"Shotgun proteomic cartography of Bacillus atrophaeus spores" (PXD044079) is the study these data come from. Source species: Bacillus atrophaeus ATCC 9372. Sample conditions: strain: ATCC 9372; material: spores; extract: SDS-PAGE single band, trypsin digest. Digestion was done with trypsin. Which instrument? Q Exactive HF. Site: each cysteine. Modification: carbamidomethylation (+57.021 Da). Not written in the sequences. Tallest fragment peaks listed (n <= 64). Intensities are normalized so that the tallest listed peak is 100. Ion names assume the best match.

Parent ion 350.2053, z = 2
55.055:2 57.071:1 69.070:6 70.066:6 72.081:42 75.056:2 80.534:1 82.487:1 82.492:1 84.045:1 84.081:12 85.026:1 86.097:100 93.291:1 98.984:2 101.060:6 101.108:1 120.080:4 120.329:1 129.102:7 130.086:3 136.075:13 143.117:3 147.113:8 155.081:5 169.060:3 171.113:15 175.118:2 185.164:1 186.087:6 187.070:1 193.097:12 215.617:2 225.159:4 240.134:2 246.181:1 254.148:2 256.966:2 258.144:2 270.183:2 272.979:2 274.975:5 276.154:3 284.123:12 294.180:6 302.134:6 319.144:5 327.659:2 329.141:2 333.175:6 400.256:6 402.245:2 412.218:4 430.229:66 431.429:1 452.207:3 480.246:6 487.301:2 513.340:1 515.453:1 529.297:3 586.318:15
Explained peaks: 147.11 = y1, 276.15 = y2, 333.18 = y3, 430.23 = y4, 215.62 = y4++, 529.30 = y5, 586.32 = y6, 171.11 = b2, 270.18 = b3, 129.10 = y1-H2O, 130.09 = y1-NH3, 258.14 = y2-H2O, 412.22 = y4-H2O, 143.12 = a2, 155.08 = internal PG, 169.06 = internal GE-H2O, 187.07 = internal GE, 254.15 = internal GVP, 284.12 = internal PGE, 70.07 = P immonium, 72.08 = V immonium, 84.05 = E-H2O immonium, 84.08 = K-NH3 immonium, 86.10 = L/I immonium, 101.11 = K immonium
Call: IGVPGEK
Estimated confidence: very strong, 99%
Modified residues: none | Precursor mass error: -0.3 ppm | Explained intensity: 72% | Protein's organism: Bacillus atrophaeus | Precursor neutral mass: 698.396 Da | Order not shown by the fragments: none